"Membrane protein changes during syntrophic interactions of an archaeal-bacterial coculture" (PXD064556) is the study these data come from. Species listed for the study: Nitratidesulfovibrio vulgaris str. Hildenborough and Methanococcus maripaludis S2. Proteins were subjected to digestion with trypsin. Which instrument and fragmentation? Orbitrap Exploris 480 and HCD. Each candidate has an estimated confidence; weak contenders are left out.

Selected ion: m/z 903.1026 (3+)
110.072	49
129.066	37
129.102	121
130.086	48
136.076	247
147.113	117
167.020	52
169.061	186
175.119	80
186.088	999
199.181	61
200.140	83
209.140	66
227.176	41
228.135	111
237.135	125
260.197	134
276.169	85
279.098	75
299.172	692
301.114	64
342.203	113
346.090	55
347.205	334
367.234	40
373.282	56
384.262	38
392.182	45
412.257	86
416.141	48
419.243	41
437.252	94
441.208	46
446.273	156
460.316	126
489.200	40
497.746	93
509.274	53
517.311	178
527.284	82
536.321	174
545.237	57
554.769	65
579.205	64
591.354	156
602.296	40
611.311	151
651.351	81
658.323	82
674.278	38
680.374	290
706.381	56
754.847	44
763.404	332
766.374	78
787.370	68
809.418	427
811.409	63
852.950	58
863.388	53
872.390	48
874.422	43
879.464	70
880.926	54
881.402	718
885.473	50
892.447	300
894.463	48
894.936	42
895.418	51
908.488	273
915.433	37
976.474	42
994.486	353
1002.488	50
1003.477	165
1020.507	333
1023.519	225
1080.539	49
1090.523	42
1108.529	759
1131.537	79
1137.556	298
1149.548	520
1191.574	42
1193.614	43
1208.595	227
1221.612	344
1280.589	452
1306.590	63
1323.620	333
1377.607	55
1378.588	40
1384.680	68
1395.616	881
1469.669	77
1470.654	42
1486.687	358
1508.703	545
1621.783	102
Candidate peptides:
#1 HVTVVDDDINIYDANDVEYAVATR | 0.99
Modified residues: none | Molecular formula: C117H179N31O43 | Error: +3.2 ppm | Matched intensity: 48% | Cleavages seen: 21 of 23 | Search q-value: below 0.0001 | Species: Methanococcus maripaludis | Precursor neutral mass: 2706.286 Da
Peak labels:
immonium H: 110.072
immonium Y: 136.076
y(1): 175.119
internal IN-CO: 200.140
a(2): 209.140
internal IN: 228.135
b(2): 237.135
y(2): 276.169
internal YD: 279.098
internal DAN: 301.114
internal DDD: 346.090
y(3): 347.205
internal IYD: 392.182
internal DAND: 416.141
b(4)-H2O: 419.243
b(4): 437.252
b(8)^2: 441.208
y(4): 446.273
b(9)^2: 497.746
y(5): 517.311
b(5): 536.321
b(10)^2: 554.769
b(11)^2: 611.311
b(6): 651.351
y(6): 680.374
b(7): 766.374
y(7): 809.418
b(8)-H2O: 863.388
b(8): 881.402
y(8): 908.488
b(9)-H2O: 976.474
b(9): 994.486
y(9): 1023.519
a(10): 1080.539
b(10)-H2O: 1090.523
b(10): 1108.529
y(10): 1137.556
y(11)-NH3: 1191.574
a(11): 1193.614
y(11): 1208.595
b(11): 1221.612
y(12)-NH3: 1306.590
y(12): 1323.620
b(12): 1384.680
y(13)-NH3: 1469.669
y(13): 1486.687
Looks chimeric with: GQILDMEQEGDMSIIK, charge 2, m/z 903.94; its peaks: y(1) 147.113, b(2) 186.088, y(2) 260.197, b(3) 299.172, y(3) 373.282, b(4) 412.257, y(4) 460.316, b(5) 527.284, y(5) 591.354, b(6) 658.323, y(6) 706.381, y(7) 763.404, b(7) 787.370, y(8) 892.447, b(8) 915.433, y(9) 1020.507, y(10) 1149.548, y(11) 1280.589, y(12) 1395.616, y(13) 1508.703, y(14) 1621.783